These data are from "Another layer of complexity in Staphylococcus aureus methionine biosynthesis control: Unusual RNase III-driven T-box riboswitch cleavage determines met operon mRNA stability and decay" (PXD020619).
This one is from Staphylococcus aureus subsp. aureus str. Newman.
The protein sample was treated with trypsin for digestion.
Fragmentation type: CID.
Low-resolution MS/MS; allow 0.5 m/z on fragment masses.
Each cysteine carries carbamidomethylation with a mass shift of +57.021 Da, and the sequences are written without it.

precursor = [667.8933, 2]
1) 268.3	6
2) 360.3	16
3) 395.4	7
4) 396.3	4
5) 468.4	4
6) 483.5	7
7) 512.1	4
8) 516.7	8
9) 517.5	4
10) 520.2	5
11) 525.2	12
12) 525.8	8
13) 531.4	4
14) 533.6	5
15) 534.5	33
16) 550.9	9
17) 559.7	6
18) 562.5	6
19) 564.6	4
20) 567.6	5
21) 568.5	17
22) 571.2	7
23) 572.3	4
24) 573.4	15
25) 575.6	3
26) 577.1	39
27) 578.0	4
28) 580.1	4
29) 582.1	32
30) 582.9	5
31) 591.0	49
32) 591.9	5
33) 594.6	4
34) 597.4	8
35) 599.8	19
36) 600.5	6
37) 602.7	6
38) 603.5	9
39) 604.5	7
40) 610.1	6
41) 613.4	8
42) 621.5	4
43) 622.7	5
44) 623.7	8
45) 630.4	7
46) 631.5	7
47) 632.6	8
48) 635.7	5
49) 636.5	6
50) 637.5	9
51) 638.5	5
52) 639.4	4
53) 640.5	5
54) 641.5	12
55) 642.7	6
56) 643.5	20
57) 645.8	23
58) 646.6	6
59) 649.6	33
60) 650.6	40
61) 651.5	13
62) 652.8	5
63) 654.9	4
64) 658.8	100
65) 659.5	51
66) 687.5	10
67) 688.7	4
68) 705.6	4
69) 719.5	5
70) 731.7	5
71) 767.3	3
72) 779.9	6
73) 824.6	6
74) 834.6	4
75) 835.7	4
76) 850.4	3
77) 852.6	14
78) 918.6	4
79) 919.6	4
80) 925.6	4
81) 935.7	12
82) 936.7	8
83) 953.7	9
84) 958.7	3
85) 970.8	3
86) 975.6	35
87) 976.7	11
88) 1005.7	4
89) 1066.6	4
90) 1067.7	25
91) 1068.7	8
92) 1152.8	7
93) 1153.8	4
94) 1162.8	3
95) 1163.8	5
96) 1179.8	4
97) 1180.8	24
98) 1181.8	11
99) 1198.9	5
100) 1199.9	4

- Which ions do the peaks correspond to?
  m/z 268.3: y2 +LK[Label:13C(6)15N(2)]
m/z 483.5: y4 +TN
m/z 630.4: y5 +F
m/z 975.6: y8 +PFT
m/z 360.3: b3 +GK[Label:13C(6)15N(2)]R[Label:13C(6)15N(4)]
m/z 604.5: b5 +PF
m/z 705.6: b6 +T
m/z 852.6: b7 +F
m/z 953.7: b8 +T
m/z 1067.7: b9 +N
m/z 534.5: b9^2+
m/z 1180.8: b10 +L
m/z 591.0: b10^2+
m/z 613.4: y5-17
m/z 687.5: b6-18
m/z 834.6: b7-18
m/z 935.7: b8-18
m/z 1162.8: b10-18
m/z 824.6: a7
m/z 925.6: a8
m/z 658.8: precursor-18^2+
m/z 688.7: b6-18 isotope
m/z 936.7: b8-18 isotope
m/z 976.7: y8 isotope
m/z 1068.7: b9 isotope
m/z 1181.8: b10 isotope

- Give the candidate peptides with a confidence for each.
  #1 GK[Label:13C(6)15N(2)]R[Label:13C(6)15N(4)]PFTFTNLK[Label:13C(6)15N(2)]	99%